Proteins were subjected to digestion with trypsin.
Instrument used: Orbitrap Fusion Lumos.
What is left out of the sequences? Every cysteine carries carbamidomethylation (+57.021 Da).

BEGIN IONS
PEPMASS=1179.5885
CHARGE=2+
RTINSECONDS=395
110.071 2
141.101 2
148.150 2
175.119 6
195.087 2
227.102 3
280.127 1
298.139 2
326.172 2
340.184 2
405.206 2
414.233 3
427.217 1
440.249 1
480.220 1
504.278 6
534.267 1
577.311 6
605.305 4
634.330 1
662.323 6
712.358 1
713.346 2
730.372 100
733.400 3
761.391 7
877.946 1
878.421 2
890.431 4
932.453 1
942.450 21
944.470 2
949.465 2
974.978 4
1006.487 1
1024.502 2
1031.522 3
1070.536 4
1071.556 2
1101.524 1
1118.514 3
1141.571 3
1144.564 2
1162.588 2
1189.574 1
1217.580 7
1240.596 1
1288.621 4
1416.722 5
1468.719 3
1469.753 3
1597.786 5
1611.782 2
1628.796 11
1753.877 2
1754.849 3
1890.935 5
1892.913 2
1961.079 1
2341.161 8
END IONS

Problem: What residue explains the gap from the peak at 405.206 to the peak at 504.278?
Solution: The gap is 99.072, which matches valine (V), residue mass 99.068.

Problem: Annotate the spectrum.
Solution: {"175.119": "y1", "405.206": "y3", "504.278": "y4", "730.372": "y6", "942.450": "y8", "1070.536": "y9", "1141.571": "y10", "1468.719": "y14", "1597.786": "y15", "1753.877": "y17", "1890.935": "y18", "298.139": "b3", "605.305": "b6", "662.323": "b7", "761.391": "b8", "890.431": "b9", "1118.514": "b12", "1217.580": "b13", "1288.621": "b14", "1416.722": "b15", "1628.796": "b17", "712.358": "y6-H2O", "713.346": "y6-NH3", "280.127": "b3-H2O", "1611.782": "b17-NH3", "141.101": "a2", "577.311": "a6", "634.330": "a7", "733.400": "a8", "195.087": "int GH", "227.102": "int PE", "326.172": "int PEV", "340.184": "int PEL", "427.217": "int PEVT", "534.267": "int PELGH", "110.071": "Imm-H"}

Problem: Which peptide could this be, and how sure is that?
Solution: {"APELGHGVEGGNVAKPDPEVTER": "99%"}

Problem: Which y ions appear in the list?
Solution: y1, y3, y4, y6, y8, y9, y10, y14, y15, y17 and y18.

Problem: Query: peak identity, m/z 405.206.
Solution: m/z 405.206 = y3; the last 3 residues (TER), charge 1+.